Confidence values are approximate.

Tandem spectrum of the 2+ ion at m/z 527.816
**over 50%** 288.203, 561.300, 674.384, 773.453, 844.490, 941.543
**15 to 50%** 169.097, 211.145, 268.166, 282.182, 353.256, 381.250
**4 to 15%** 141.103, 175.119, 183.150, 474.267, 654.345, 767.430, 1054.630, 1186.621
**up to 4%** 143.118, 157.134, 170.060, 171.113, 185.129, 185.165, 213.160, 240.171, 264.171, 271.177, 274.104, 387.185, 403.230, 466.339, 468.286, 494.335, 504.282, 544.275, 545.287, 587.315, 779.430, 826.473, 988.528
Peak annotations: 175.12 y1+ | 288.20 y2+ | 403.23 y3+ | 474.27 y4+ | 561.30 y5+ | 674.38 y6+ | 773.45 y7+ | 844.49 y8+ | 941.54 y9+ | 211.15 b2+ | 282.18 b3+ | 381.25 b4+ | 494.34 b5+ | 767.43 b8+ | 271.18 y2-NH3+ | 544.28 y5-NH3+ | 826.47 y8-H2O+ | 264.17 b3-H2O+ | 183.15 a2+ | 353.26 a4+ | 466.34 a5+ | 1054.63 p+ | 141.10 int(PA-CO) | 143.12 int(AV-CO) | 169.10 int(PA) | 171.11 int(AV) | 185.17 int(VI-CO) | 213.16 int(VI) | 268.17 int(PAV) | 274.10 int(SAD) | 468.29 int(PAVIS)
Possible identities:
  LPAVISADLR (prob. 0.99)
Modifications: none
Formula: C47H83N13O14
Calculated mass: 1053.6182 Da
From protein: Electron transfer flavoprotein subunit beta (LOC113505026, A0A7E5WRD6)
Residues: 175-184
Order taken from the database: none

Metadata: Species listed for the study: Spodoptera frugiperda and Trichoplusia ni. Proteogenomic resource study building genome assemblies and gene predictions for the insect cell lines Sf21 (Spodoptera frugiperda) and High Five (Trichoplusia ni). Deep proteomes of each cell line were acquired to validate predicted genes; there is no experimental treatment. Sample conditions: strain: High Five; material: cells; extract: tryptic peptides, high pH reversed-phase prefractionated; method: MaxQuant Andromeda peak list, HCD FTMS. enzyme=trypsin. Note that fragments of known charge are reported as if singly charged.